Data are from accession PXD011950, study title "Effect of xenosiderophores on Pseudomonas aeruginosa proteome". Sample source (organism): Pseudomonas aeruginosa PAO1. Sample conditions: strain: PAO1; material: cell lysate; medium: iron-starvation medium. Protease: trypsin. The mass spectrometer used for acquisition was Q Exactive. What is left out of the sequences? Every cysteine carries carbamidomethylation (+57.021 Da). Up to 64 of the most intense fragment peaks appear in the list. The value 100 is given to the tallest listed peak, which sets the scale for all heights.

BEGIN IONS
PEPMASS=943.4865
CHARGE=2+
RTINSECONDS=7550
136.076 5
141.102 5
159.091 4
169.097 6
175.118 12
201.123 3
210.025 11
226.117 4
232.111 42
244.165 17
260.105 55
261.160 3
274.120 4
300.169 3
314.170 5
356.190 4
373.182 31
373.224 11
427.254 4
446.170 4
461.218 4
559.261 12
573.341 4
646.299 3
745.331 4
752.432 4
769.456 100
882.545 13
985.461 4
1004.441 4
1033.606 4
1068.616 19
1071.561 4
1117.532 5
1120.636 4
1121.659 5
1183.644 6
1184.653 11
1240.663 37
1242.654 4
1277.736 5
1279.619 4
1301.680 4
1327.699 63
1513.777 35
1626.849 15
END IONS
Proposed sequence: CVLWSGDWIPVSLPTR
Estimated probability: 0.99
Molecular formula: C87H132N22O23S
Bond coverage: 10 of 15
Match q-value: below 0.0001
Taxon: Pseudomonas aeruginosa
Observed mass: 1884.958 Da
Residues the ladder does not order: C1-V2, L3-W4, P10-V11, S12-L13, P14-T15
Ions assigned: 159.091 is imm. W, 175.118 is y1, 201.123 is internal-SL, 232.111 is a2, 260.105 is b2, 274.120 is internal-WS, 300.169 is internal-LW, 356.190 is y3-NH3, 373.224 is y3, 559.261 is b4, 573.341 is y5, 646.299 is b5, 752.432 is y7-NH3, 769.456 is y7, 882.545 is y8, 1004.441 is b8, 1068.616 is y9, 1117.532 is b9, 1183.644 is y10, 1240.663 is y11, 1327.699 is y12, 1513.777 is b13, 1626.849 is y14